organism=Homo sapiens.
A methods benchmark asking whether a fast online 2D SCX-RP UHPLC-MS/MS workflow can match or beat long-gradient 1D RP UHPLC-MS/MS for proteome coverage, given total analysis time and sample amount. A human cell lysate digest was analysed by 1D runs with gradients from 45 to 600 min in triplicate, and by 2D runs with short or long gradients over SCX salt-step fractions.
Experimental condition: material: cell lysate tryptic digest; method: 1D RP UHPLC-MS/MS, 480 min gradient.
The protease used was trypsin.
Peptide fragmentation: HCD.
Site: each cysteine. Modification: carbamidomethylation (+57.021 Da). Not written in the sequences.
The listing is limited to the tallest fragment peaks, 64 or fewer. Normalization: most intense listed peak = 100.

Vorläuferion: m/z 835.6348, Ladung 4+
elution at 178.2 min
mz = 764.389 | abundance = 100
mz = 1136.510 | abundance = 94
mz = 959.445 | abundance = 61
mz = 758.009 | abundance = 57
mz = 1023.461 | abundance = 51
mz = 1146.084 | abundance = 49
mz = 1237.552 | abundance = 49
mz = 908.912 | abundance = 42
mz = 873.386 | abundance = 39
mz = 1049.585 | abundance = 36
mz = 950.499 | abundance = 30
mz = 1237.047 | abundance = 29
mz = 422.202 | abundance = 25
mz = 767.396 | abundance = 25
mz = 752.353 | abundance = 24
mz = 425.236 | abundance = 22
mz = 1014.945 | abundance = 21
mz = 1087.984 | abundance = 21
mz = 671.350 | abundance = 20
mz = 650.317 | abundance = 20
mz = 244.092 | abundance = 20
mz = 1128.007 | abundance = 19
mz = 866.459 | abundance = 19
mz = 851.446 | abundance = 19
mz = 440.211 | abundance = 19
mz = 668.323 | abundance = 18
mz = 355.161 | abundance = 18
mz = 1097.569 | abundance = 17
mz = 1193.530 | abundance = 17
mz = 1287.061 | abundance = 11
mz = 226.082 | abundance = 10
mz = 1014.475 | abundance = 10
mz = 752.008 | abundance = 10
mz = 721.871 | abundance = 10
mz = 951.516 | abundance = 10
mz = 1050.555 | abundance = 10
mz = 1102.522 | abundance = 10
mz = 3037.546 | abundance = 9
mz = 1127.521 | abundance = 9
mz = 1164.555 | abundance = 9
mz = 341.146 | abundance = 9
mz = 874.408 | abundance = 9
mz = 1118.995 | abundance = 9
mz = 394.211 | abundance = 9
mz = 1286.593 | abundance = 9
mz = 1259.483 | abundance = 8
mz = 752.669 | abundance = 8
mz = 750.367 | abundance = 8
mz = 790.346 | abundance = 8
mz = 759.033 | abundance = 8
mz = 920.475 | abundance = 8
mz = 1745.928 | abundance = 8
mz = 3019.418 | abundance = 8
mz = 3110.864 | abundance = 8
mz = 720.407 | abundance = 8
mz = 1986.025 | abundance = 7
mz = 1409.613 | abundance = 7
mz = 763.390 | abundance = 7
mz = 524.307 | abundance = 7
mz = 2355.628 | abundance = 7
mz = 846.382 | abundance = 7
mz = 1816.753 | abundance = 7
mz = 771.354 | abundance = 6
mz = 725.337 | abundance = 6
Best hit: ENPVLDVVSNPEQTAGEERGDGNSGFNEHLK isolated at M+1 0.85; alternatively another sequence or form 0.15
Molecular formula: C139H216N42O54
Intensity explained: 59%
Neutral mass: 3338.510 Da (M+1 peak)
Peak identities:
1136.510  y21^2
959.445  y18^2
758.009  y21^3
1023.461  y19^2
1237.552  y23^2 M+1
908.912  y17^2
873.386  y16^2
1237.047  y23^2
422.202  b4-H2O
767.396  b7
425.236  internal PVLD
1014.945  y19-NH3^2
1087.984  y20^2
650.317  b6-H2O
244.092  b2
1128.007  y21-NH3^2
866.459  b8
440.211  b4
668.323  b6
355.161  internal PEQ
1193.530  y22^2
226.082  b2-H2O
1102.522  y10
341.146  b3
394.211  y6^2
1286.593  y24^2
750.367  b7-NH3
524.307  internal PVLDV
771.354  y14-H2O^2